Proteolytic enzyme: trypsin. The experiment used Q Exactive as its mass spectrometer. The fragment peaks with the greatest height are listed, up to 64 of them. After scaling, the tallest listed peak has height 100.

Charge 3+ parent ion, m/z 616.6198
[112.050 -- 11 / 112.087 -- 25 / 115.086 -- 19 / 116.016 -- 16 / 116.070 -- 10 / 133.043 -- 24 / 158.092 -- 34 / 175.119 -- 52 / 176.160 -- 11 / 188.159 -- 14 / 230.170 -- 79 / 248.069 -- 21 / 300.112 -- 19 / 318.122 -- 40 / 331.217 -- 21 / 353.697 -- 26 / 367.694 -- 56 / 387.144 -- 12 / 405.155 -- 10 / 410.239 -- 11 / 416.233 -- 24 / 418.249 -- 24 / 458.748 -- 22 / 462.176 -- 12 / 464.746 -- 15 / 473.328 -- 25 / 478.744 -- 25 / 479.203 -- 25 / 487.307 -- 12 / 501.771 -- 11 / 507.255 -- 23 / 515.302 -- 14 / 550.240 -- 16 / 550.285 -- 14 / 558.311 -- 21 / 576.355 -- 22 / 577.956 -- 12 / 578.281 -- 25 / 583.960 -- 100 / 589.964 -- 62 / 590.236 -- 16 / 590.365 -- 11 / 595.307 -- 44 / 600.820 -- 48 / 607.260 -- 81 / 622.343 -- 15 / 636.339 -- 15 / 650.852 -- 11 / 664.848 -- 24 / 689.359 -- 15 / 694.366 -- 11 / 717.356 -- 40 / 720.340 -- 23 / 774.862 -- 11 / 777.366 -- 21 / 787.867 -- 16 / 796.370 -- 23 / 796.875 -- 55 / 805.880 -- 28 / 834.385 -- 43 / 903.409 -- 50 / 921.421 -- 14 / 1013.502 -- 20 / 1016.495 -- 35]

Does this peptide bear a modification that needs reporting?
Yes, the peptide has a TMT 6/10/11-plex tag on the N-terminus, carbamidomethylation on C3, phosphorylation on S6 and carbamidomethylation on C14.

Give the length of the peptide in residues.
It has 15 residues.

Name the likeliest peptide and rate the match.
#1 [TMT6plex]-TSC[Carbamidomethyl]RLS[Phospho]GGLGAGSC[Carbamidomethyl]R | 99%

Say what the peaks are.
112.087 Imm-R-NH3, 133.043 Imm-C(cam), 158.092 y1-NH3, 175.119 y1, 230.170 cleaved tag, 248.069 internal-SC[Carbamidomethyl], 318.122 y2-NH3, 331.217 b1, 367.694 b4++, 405.155 y3-NH3, 418.249 b2, 458.748 b6-H3PO4++, 462.176 y4-NH3, 479.203 y4, 550.240 y5, 550.285 a3, 578.281 b3, 583.960 precursor-H3PO4+++, 590.236 y6-NH3, 600.820 b10-H3PO4++, 607.260 y6, 636.339 b11-H3PO4++, 664.848 b12-H3PO4++, 717.356 b4-NH3, 720.340 y7, 777.366 y8, 834.385 y9, 903.409 y10-H3PO4, 1016.495 y11-H3PO4